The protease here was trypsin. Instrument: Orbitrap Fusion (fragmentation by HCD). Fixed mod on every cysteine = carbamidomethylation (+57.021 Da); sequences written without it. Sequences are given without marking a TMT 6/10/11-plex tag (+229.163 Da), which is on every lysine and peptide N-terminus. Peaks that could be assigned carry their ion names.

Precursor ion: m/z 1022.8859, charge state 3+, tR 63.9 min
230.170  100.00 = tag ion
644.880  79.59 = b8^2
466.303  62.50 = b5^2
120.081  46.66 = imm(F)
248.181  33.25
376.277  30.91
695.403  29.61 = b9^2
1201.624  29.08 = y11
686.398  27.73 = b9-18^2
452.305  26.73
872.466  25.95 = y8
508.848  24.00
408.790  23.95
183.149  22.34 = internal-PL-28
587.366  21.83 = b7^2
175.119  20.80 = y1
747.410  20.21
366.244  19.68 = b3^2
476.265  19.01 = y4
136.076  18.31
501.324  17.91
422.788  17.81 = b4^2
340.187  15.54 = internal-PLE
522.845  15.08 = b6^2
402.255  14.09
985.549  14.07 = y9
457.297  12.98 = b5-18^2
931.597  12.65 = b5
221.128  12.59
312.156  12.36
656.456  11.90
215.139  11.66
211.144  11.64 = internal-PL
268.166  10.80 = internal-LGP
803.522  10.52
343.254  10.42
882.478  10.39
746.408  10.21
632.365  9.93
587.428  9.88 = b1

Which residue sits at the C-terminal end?
It is arginine (R).

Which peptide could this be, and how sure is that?
KGSLSIEDTFESISELGPLELMGR
Match confidence: 0.99